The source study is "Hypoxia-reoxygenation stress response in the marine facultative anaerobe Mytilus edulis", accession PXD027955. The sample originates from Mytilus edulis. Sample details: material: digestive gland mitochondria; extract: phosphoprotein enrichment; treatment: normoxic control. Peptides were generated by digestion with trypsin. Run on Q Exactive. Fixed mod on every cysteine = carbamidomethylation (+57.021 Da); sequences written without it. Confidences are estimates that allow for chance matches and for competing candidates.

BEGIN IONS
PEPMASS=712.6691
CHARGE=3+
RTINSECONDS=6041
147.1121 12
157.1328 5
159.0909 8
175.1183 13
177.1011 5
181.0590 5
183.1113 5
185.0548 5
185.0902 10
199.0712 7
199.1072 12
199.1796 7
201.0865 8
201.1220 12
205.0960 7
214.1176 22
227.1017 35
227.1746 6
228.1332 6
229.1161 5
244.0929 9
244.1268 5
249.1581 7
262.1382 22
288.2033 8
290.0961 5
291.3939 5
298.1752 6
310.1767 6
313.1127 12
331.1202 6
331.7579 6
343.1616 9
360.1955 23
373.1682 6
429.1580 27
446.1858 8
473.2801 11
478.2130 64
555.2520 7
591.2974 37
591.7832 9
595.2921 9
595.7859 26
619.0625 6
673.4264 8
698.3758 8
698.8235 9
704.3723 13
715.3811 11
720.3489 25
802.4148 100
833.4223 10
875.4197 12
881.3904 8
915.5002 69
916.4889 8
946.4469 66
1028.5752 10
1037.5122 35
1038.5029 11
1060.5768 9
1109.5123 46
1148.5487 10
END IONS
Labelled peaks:
| m/z | ion |
|---|---|
| 147.11 | y1 +K |
| 262.14 | y2 +D |
| 478.21 | y4 +SE |
| 591.30 | y5 +I |
| 833.42 | y7 +EI |
| 1037.51 | y9 +GF |
| 214.12 | b2 +VN |
| 343.16 | b3 +E |
| 244.13 | y2-H2O |
| 373.17 | y3-H2O |
| 1148.55 | y10-NH3 |
| 298.18 | internal SLP |
| 429.16 | internal PESD |
Proposed sequence: VNESLPESDQGFEIISEDK
Certainty: firm, 99%
Lower-ranked matches: none
Modified residues: none
Mass error: -2.4 ppm
Share of listed intensity explained: 27%
Bond coverage: 8 of 18
Protein: SMP-LTD domain-containing protein (MEDL_28915, A0A8S3SA73)
Taxon: Mytilus edulis
Order taken from the database: V1-N2, S4-Q10, G11-F12, E13-I14, S16-E17
Likely also present: AEIKYDPEYILSNQIANR, 3+, precursor 713.04. Ions: y1 175.12, b2 201.09, y3 360.20, y4 473.28, y6 715.38, b6 720.35, y7 802.41, y8 915.50, b8 946.45, y9 1028.58, b9 1109.51